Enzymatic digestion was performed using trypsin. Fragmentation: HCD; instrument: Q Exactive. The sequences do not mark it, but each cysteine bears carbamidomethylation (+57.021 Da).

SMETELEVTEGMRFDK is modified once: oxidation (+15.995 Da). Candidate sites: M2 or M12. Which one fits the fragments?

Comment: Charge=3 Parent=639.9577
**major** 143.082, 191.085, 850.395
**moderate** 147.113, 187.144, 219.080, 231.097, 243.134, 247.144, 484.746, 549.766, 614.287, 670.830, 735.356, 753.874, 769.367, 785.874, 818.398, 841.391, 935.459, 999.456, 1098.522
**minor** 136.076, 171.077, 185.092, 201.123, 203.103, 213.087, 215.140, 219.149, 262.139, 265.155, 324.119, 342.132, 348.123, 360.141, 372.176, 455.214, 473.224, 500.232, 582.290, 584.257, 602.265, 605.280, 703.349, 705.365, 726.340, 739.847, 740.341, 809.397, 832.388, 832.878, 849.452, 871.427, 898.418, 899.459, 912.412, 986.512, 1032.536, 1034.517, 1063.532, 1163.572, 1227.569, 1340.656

Assigned site M12: SMETELEVTEGM(+15.99)RFDK. When tested against b2 at 219.080, y13^2 at 785.874 and y14^2 at 850.395, the placement at M12 holds and the placement at M2 does not.

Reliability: very strong
Peak assignments: 191.09 -> a2, 850.40 -> y14^2, 785.87 -> y13^2, 219.08 -> b2, 841.39 -> y14-H2O^2, 735.36 -> y12^2, 670.83 -> y11^2, 818.40 -> y14-CH4SO^2, 999.46 -> y8, 753.87 -> y13-CH4SO^2, 614.29 -> y10^2, 769.37 -> y6, 231.10 -> internal-ET, 549.77 -> y9^2, 935.46 -> y8-CH4SO, 1098.52 -> y9, 243.13 -> internal-EL, 147.11 -> y1, 473.22 -> internal-ETEL, 1227.57 -> y10, 213.09 -> internal-ET-H2O, 360.14 -> internal-ETE, 342.13 -> internal-ETE-H2O, 348.12 -> b3, 215.14 -> internal-EL-CO, 705.37 -> y6-CH4SO, 500.23 -> y8^2, 703.35 -> y12-CH4SO^2, 726.34 -> y12-H2O^2, 1340.66 -> y11, 605.28 -> y10-H2O^2, 203.10 -> internal-ET-CO, 582.29 -> y10-CH4SO^2, 201.12 -> internal-VT, 262.14 -> y2, 1163.57 -> y10-CH4SO, 372.18 -> internal-ELE